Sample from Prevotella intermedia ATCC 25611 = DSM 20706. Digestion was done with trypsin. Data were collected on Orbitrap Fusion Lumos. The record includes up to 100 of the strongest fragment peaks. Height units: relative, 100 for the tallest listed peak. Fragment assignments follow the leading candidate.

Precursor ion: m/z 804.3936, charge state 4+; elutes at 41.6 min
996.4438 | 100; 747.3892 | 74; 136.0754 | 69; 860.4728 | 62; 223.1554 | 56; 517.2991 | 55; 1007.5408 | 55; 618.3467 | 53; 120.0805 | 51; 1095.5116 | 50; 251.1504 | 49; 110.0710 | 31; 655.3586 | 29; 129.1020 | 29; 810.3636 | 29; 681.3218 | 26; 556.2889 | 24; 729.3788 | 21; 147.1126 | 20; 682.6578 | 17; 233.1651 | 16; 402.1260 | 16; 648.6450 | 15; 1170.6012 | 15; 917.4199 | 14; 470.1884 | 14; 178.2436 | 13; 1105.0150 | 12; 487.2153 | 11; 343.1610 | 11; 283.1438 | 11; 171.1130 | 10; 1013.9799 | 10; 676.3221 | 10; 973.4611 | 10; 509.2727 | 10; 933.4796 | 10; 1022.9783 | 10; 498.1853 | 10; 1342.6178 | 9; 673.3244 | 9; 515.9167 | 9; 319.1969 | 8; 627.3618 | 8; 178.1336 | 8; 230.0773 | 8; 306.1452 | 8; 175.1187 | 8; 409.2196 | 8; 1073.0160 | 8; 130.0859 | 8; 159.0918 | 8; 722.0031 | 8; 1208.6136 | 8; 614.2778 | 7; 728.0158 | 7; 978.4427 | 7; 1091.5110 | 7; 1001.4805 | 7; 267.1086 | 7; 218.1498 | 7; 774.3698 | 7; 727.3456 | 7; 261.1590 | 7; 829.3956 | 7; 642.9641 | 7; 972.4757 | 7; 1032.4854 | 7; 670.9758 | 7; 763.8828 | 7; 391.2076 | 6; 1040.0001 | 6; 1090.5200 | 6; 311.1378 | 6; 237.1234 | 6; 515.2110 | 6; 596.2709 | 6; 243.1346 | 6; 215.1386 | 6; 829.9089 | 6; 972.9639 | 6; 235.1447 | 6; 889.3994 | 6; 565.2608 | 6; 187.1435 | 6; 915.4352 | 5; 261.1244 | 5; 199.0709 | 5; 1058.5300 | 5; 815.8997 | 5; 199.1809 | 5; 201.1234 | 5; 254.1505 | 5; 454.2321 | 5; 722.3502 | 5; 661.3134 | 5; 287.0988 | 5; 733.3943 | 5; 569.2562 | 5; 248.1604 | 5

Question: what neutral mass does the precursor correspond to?
It is 3213.545 Da, since (m/z − 1.00728) × 4 gives that value.

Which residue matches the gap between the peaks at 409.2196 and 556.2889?
A residue mass of 147.0684, that of phenylalanine (F), matches the observed gap of 147.0693.

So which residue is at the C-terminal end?
Lysine, written K.

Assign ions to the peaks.
747.3892 -> y7, 136.0754 -> Imm-Y, 860.4728 -> y8, 223.1554 -> a2, 517.2991 -> y5, 1007.5408 -> y9, 618.3467 -> y6, 120.0805 -> Imm-F, 1095.5116 -> b20-H2O++, 251.1504 -> b2, 110.0710 -> Imm-H, 655.3586 -> b6, 129.1020 -> y1-H2O, 556.2889 -> b5, 729.3788 -> y7-H2O, 147.1126 -> y1, 233.1651 -> internal FI-CO, 648.6450 -> b18+++, 1170.6012 -> y10, 917.4199 -> b8, 283.1438 -> internal YF-CO, 171.1130 -> internal GL, 1013.9799 -> b19-H2O++, 1022.9783 -> b19++, 319.1969 -> y3, 627.3618 -> a6, 230.0773 -> internal ND, 306.1452 -> internal SAF, 409.2196 -> b4, 130.0859 -> y1-NH3, 218.1498 -> y2, 261.1590 -> internal FI, 391.2076 -> b4-H2O, 311.1378 -> internal YF, 243.1346 -> internal IE, 215.1386 -> internal IE-CO, 201.1234 -> y2-NH3

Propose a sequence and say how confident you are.
HISAFVM(ox)DGKTHFGLGNDTYFIETPTTAK
Estimated probability: 99%
Likely interfering peptide: GDNDLVWEGDNFTK (2+), giving 248.1604 -> y2, 287.0988 -> b3, 402.1260 -> b4, 509.2727 -> y4, 515.2110 -> b5, 614.2778 -> b6, 681.3218 -> y6, 810.3636 -> y7, 996.4438 -> y8